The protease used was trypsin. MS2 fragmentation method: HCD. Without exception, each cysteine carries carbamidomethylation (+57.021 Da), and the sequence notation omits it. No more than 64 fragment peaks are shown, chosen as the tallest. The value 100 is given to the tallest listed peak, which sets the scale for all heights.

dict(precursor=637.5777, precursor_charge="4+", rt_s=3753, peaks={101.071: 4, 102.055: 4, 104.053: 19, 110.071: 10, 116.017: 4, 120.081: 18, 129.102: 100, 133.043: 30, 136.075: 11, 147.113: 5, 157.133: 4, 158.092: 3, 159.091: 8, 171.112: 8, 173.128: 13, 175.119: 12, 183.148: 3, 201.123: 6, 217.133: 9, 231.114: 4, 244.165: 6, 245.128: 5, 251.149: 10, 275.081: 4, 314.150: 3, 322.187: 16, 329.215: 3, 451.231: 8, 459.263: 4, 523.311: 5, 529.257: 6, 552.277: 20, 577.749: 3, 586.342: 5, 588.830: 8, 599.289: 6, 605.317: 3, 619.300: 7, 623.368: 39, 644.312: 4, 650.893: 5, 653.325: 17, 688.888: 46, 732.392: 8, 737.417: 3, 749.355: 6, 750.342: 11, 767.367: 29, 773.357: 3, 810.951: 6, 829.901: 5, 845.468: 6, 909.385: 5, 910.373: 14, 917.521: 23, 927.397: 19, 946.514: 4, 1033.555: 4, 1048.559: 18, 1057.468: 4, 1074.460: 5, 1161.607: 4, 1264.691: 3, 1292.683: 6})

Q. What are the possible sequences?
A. SLKPLARPPGLDMPFCNTTEFR
ID confidence: confident

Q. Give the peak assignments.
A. 175.12 [y1]; 322.19 [y2]; 451.23 [y3]; 552.28 [y4]; 653.33 [y5]; 767.37 [y6]; 927.40 [y7]; 1074.46 [y8]; 201.12 [b2]; 329.22 [b3]; 623.37 [b12++]; 688.89 [b13++]; 737.42 [b14++]; 810.95 [b15++]; 158.09 [y1-NH3]; 749.36 [y6-H2O]; 750.34 [y6-NH3]; 909.39 [y7-H2O]; 910.37 [y7-NH3]; 577.75 [y9-NH3++]; 173.13 [a2]; 217.13 [PF-CO internal]; 245.13 [PF internal]; 275.08 [CN internal]; 102.06 [immonium E]; 104.05 [immonium M]; 120.08 [immonium F]; 133.04 [immonium C(cam)]
Another precursor seems to contribute: IGASTLLSDIER, charge 2, m/z 637.85; its peaks: 171.11 [b2]; 619.30 [y5]; 732.39 [y6]; 845.47 [y7]; 946.51 [y8]; 1033.56 [y9]; 1161.61 [y11]